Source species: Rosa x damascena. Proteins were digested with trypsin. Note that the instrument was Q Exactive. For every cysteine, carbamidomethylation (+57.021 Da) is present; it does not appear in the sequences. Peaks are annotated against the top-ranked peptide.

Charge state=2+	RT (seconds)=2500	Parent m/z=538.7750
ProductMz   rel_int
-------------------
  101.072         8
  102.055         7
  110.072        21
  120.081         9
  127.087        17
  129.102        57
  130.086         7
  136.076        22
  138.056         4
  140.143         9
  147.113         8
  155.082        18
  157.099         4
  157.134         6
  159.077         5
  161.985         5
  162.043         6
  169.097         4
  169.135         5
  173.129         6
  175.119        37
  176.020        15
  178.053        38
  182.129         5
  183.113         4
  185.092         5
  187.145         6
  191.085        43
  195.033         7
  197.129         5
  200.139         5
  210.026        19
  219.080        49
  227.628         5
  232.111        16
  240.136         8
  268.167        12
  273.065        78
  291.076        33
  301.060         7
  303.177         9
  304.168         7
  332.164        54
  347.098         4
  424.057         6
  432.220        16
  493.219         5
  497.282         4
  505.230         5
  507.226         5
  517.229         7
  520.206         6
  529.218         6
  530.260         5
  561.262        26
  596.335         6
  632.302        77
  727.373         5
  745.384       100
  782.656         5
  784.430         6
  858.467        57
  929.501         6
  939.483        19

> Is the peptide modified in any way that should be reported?
Modified: yes (oxidation on M1).

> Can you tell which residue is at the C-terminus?
It is arginine (R).

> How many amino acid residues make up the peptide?
The peptide is 9 residues long.

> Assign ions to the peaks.
101.072 -> immonium Q; 102.055 -> immonium E; 155.082 -> b2-CH4SO; 175.119 -> y1; 191.085 -> a2; 219.080 -> b2; 268.167 -> b3-CH4SO; 303.177 -> y2; 304.168 -> a3; 332.164 -> b3; 432.220 -> y3; 530.260 -> p-NH3²⁺; 561.262 -> y4; 632.302 -> y5; 727.373 -> y6-H2O; 745.384 -> y6; 858.467 -> y7; 929.501 -> y8

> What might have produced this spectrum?
M(+15.99)ALLAEEQR
Confidence: confident, 99%
Alternatives: none